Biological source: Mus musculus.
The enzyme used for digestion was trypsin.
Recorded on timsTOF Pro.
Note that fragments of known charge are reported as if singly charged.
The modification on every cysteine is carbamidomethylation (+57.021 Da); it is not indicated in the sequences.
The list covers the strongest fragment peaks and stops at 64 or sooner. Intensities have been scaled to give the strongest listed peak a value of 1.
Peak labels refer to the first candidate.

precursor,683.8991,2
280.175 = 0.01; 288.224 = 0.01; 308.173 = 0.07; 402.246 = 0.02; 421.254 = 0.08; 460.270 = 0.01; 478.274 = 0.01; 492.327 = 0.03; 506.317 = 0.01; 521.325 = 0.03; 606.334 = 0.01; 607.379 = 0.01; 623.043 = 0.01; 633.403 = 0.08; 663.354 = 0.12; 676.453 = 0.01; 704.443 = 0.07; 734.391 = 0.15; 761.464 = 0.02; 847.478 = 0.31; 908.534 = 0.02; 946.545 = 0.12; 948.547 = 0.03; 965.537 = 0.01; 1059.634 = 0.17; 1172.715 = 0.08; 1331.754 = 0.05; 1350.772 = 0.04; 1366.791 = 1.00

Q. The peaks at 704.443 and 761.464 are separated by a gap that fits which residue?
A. Measured gap 57.021 versus residue mass 57.021: a match to glycine (G).

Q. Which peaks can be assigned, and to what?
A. 280.175: a3 | 308.173: b3 | 402.246: y3 | 421.254: b4 | 606.334: y5 | 633.403: b6 | 663.354: y6 | 676.453: a7 | 704.443: b7 | 734.391: y7 | 761.464: b8 | 847.478: y8 | 908.534: b9 | 946.545: y9 | 1059.634: y10 | 1172.715: y11 | 1366.791: parent

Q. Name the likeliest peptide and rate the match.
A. GHILVLAGFGNLR (0.99)

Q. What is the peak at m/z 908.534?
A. The ion b9 gives the peak at m/z 908.534; it corresponds to the first 9 residues (GHILVLAGF), charge 1+.

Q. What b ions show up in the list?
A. b3, b4, b6, b7, b8 and b9.

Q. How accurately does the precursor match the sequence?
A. Since the calculated m/z is 683.9013, the error works out to -3.3 ppm.